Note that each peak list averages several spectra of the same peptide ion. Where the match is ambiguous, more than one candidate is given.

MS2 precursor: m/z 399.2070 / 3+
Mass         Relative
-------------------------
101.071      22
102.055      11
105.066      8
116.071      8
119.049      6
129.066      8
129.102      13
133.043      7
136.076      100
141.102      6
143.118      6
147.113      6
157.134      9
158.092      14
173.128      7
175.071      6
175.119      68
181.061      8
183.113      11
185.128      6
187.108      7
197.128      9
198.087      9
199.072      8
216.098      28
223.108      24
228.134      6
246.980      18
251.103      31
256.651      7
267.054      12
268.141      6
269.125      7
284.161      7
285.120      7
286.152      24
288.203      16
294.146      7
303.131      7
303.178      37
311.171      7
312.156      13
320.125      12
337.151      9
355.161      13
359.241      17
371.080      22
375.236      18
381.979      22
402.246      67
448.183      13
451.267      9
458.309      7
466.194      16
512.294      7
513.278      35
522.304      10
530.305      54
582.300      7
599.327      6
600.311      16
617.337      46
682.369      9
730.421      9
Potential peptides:
* YSSQLSQVQR: near certain
Formula: C50H82N16O18
Calculated monoisotopic mass: 1194.5993 Da
Explained intensity: 63%
From protein: Keratin, type I cuticular Ha3-I (KRT33A, O76009)
Location: 307-316
Species: Homo sapiens
Fragment matches: 101.071 (imm(Q)); 136.076 (imm(Y)); 158.092 (y1-NH3); 175.071 (internal SS); 175.119 (y1); 198.087 (internal SQ-H2O); 216.098 (internal SQ); 223.108 (a2); 228.134 (internal QV); 251.103 (b2); 285.120 (internal SSQ-H2O); 286.152 (y2-NH3); 303.131 (internal SSQ); 303.178 (y2); 320.125 (b3-H2O); 402.246 (y3); 448.183 (b4-H2O); 466.194 (b4); 512.294 (y4-H2O); 513.278 (y4-NH3); 530.305 (y4); 599.327 (y5-H2O); 600.311 (y5-NH3); 617.337 (y5); 730.421 (y6)

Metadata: The origin of the sample is Homo sapiens. Fragmentation method: HCD.